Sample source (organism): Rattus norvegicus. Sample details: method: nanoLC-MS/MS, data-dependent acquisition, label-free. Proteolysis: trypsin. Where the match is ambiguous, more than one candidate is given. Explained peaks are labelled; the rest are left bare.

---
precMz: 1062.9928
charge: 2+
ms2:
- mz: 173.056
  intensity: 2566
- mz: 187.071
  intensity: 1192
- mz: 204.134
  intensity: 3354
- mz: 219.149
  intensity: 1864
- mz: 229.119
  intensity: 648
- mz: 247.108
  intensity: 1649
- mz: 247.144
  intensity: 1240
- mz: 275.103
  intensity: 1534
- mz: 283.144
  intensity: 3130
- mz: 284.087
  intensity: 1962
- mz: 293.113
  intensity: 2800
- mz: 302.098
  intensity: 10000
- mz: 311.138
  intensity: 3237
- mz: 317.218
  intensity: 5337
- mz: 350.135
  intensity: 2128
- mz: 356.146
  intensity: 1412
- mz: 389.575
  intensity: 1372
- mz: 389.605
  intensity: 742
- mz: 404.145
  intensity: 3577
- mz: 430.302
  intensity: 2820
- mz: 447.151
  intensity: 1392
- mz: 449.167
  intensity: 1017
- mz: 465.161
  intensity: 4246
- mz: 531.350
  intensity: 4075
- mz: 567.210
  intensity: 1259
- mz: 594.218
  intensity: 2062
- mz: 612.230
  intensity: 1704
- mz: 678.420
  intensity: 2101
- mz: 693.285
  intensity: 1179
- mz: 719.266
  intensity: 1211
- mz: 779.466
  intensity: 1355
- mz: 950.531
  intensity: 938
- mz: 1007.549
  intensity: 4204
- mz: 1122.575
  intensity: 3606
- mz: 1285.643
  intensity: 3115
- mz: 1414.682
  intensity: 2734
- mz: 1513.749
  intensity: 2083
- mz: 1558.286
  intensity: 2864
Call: no peptide assigned